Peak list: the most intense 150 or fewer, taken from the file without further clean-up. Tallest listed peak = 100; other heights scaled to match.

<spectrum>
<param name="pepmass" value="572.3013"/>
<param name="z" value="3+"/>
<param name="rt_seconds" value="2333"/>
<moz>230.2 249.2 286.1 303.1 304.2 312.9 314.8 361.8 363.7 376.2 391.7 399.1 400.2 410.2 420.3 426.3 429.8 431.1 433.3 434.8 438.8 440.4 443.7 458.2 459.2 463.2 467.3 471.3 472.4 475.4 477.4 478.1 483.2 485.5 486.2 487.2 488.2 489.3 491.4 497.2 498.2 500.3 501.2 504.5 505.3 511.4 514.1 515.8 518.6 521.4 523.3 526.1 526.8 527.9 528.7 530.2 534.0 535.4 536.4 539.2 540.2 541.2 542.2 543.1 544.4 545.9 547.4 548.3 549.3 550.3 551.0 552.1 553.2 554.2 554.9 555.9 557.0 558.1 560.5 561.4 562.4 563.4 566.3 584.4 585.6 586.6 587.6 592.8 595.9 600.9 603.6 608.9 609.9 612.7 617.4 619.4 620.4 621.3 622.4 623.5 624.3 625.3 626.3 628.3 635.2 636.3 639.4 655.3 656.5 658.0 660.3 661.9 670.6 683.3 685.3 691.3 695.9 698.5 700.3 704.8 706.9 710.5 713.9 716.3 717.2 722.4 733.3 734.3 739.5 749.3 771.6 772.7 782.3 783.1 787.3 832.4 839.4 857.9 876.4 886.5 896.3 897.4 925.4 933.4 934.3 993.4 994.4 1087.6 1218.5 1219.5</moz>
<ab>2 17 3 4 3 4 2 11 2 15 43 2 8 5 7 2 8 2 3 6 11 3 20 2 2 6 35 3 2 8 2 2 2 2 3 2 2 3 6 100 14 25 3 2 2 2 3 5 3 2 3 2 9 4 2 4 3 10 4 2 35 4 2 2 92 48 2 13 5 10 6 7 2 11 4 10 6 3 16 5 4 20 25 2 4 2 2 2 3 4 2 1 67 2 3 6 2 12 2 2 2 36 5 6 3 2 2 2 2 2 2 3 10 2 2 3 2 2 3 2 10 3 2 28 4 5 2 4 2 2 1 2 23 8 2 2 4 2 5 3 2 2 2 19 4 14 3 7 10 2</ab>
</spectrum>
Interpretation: (tmt)-SGPPGPPGGPGMPPGGR(me)
Est. probability: 85%
Competing matches: other (15%)
Modified residues: a TMT 6/10/11-plex tag on the N-terminus and methylation on R17
Error: -0.2 ppm
Source protein: Far upstream element-binding protein 2 (KHSRP, Q92945)
Protein's organism: Homo sapiens
What each peak is: 303.1 y3, 400.2 y4, 497.2 y5, 249.2 y5++, 628.3 y6, 685.3 y7, 782.3 y8, 391.7 y8++, 839.4 y9, 420.3 y9++, 896.3 y10, 993.4 y11, 545.9 y12++, 471.3 b3, 625.3 b5, 722.4 b6, 361.8 b6++, 876.4 b8, 438.8 b8++, 933.4 b9, 467.3 b9++, 1087.6 b11, 544.4 b11++, 1218.5 b12, 609.9 b12++, 706.9 b14++, 286.1 y3-NH3, 550.3 b4-H2O, 535.4 b11-H2O++, 540.2 a4, 566.3 precursor-H2O+++, 498.2 y5 isotope, 626.3 b5 isotope, 897.4 y10 isotope, 934.3 b9 isotope, 994.4 y11 isotope, 1219.5 b12 isotope

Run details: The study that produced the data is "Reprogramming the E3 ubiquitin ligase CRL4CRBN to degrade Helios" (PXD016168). Species of origin: Homo sapiens. The digest was prepared with trypsin. Instrument: Orbitrap Fusion Lumos, CID. Fragment m/z values are accurate only to about 0.5.